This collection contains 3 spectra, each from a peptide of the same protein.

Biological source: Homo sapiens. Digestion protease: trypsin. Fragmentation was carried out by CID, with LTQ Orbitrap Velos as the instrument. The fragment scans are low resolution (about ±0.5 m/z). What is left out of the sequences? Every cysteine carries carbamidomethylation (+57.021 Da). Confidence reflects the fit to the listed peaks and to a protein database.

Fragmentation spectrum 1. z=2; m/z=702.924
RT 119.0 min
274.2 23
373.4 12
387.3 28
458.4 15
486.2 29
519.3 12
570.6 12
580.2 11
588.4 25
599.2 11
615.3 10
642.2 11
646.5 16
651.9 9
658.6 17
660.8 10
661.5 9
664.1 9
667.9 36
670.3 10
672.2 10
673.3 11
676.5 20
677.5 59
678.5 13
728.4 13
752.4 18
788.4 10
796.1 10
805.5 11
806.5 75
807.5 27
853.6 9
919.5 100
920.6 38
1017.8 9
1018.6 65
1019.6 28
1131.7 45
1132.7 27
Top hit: ICIVIEPAQLLK(+8.01)
P(correct): 99%
Peak assignments: 274.2 b2, 387.3 b3, 458.4 a4, 486.2 b4, 646.5 y11++, 677.5 y6, 678.5 y6 M+1, 728.4 b6, 788.4 y7-H2O, 806.5 y7, 807.5 y7 M+1, 919.5 y8, 920.6 y8 M+1, 1018.6 y9, 1019.6 y9 M+1, 1131.7 y10, 1132.7 y10 M+1

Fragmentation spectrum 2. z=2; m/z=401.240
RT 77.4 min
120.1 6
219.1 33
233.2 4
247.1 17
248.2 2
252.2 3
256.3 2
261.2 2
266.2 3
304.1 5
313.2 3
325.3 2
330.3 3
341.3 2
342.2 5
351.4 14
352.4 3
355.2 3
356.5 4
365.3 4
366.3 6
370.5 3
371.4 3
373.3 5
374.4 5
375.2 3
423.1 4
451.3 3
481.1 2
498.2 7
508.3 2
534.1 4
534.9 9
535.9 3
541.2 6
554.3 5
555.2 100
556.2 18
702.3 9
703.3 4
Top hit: VFGFVAR(+6.02)
P(correct): 99%
Peak assignments: 120.1 imm F, 219.1 a2, 247.1 b2, 252.2 y2, 304.1 b3, 351.4 y3 or y6++, 451.3 b4, 498.2 y4, 555.2 y5, 556.2 y5 M+1, 702.3 y6, 703.3 y6 M+1

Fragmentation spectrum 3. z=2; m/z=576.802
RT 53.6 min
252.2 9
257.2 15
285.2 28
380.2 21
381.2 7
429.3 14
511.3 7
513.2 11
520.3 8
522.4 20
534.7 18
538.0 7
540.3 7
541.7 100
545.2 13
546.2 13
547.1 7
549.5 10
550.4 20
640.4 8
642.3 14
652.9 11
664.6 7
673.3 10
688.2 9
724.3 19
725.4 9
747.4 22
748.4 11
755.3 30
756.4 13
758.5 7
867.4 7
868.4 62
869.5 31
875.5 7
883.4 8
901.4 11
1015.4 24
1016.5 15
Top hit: HFLIECTPK(+8.01)
P(correct): 99%
Peak assignments: 252.2 y2, 257.2 a2 or y4++, 285.2 b2, 380.2 b3-H2O, 381.2 b3-H2O M+1, 511.3 b4, 513.2 y4, 640.4 b5, 642.3 y5, 755.3 y6, 756.4 y6 M+1, 868.4 y7, 869.5 y7 M+1, 883.4 b7-H2O, 901.4 b7, 1015.4 y8, 1016.5 y8 M+1

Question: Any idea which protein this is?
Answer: Tensin-3 (TNS3, Q68CZ2).

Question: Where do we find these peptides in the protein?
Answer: ICIVIEPAQLLK (226-237), HFLIECTPK (1236-1244), VFGFVAR (1399-1405).

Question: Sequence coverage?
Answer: They cover 2% of the protein, 28 of its 1445 residues.